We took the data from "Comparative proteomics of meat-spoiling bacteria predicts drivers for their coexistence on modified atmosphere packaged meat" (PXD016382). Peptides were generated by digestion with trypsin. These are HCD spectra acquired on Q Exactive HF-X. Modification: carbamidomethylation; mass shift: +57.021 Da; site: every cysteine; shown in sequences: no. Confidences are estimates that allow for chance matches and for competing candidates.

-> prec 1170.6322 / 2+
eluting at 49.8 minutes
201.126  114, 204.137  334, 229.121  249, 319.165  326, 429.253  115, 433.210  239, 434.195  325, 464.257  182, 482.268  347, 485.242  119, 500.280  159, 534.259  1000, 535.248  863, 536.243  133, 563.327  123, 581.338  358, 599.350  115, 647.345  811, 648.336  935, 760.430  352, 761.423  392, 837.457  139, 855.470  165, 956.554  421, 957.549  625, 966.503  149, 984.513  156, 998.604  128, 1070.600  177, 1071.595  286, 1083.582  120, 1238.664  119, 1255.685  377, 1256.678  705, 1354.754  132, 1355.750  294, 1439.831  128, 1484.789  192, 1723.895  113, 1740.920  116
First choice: AIEETEEVAIQEPIDVADIKK
Confidence: 0.60
Lower-ranked matches: anything else, 0.40
Precursor neutral mass: 2339.250 Da
What each peak is: 761.423 -> y14-NH3²⁺ | 998.604 -> y9 | 1238.664 -> y11-NH3 | 1255.685 -> y11 | 1439.831 -> y13